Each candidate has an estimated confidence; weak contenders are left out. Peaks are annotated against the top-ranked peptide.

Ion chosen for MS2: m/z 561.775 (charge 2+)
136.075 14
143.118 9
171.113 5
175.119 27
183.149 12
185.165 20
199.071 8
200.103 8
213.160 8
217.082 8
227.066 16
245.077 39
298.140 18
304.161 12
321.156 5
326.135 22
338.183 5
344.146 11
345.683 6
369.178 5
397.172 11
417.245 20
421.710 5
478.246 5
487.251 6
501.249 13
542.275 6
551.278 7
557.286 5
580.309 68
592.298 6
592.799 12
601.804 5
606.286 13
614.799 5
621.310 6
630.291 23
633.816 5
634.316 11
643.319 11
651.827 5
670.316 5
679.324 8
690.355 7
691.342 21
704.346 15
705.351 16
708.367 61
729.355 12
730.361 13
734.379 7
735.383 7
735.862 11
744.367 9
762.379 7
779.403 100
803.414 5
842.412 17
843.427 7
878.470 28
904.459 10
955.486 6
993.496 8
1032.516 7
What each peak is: 175.119 (y1) | 304.161 (y2) | 417.245 (y3) | 580.309 (y4) | 708.367 (y5) | 779.403 (y6) | 878.470 (y7) | 993.496 (y8) | 245.077 (b2) | 344.146 (b3) | 690.355 (y5-H2O) | 691.342 (y5-NH3) | 345.683 (y5-H2O^2+) | 762.379 (y6-NH3) | 227.066 (b2-H2O) | 326.135 (b3-H2O) | 397.172 (b4-H2O) | 217.082 (a2) | 143.118 (int(VA-CO)) | 171.113 (int(VA)) | 200.103 (int(AQ)) | 136.075 (imm(Y))
Putative peptide: EDVAQYIER
Est. probability: 99%
Mods: none; Backbone bonds with an ion: 8 of 8; Protein match: Alanine aminotransferase 1 (Gpt, Q8QZR5); Residues the ladder does not order: none

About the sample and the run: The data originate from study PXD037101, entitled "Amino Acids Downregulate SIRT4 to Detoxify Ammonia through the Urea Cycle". The origin of the sample is Mus musculus. Sample conditions: material: liver; extract: carbamyl-lysine peptide immunoenrichment. The peptides come from proteins digested with trypsin. Instrument: Orbitrap Fusion Lumos (fragmentation by HCD).